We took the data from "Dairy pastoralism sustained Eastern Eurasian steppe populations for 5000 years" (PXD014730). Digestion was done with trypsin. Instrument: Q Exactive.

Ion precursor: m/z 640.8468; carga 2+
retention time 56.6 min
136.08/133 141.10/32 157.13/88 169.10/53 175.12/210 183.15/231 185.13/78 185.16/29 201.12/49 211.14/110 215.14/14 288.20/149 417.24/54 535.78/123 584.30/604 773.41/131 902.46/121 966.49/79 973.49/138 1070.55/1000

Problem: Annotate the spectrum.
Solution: 175.12 is y1 | 288.20 is y2 | 417.24 is y3 | 773.41 is y7 | 902.46 is y8 | 973.49 is y9 | 1070.55 is y10 | 535.78 is y10^2 | 584.30 is y11^2 | 211.14 is b2 | 183.15 is a2 | 141.10 is int PA-CO | 157.13 is int AL-CO | 169.10 is int PA | 185.13 is int AL

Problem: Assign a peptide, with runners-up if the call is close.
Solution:
1) LPPAEGALDEIR (very high, 99%)